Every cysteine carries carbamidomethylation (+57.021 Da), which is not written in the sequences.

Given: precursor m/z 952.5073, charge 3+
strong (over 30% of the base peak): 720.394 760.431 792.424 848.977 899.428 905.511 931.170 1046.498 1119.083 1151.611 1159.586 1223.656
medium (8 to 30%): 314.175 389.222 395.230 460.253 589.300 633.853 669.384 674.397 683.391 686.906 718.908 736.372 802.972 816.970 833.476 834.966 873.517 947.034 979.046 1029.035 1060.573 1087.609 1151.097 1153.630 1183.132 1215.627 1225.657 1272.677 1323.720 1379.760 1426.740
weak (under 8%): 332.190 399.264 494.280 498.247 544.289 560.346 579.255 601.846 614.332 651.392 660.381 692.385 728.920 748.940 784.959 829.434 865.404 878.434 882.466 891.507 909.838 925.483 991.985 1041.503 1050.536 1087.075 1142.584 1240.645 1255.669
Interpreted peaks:
mz,ion
314.175,b3
332.190,y3
460.253,y5
560.346,b10^2+
589.300,y6
633.853,b11^2+
674.397,b6-18
683.391,b12^2+
718.908,b13^2+
736.372,y7
792.424,b14^2+
848.977,b15^2+
899.428,y8
905.511,b16^2+
931.170,parent-64^3+
979.046,b17^2+
1046.498,y9
1060.573,b18^2+
1119.083,y20-64^2+
1142.584,y20-17^2+
1151.097,y20^2+
1159.586,y10
1225.657,b21-17^2+
1272.677,y11
1426.740,y13-64
Candidate sequences: {"LAEIKHSRLAM[Oxidation]VAM[Oxidation]LIFYFEAGQGK": "near certain, 99%"}
Modifications: oxidation on M11 and oxidation on M14 | Formula: C130H207N33O35S2 | Precursor mass error: +4.4 ppm | Explained intensity: 57% | Backbone bonds with an ion: 14 of 24 | Precursor neutral mass: 2854.500 Da

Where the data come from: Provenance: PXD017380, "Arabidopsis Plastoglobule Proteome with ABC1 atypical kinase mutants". The sample originates from Arabidopsis thaliana. Recorded for this sample: strain: Col-0; time: 2.5 weeks growth; medium: soil, 16 hour photoperiod. Enzymatic digestion was performed using trypsin. Spectra were acquired on Q Exactive.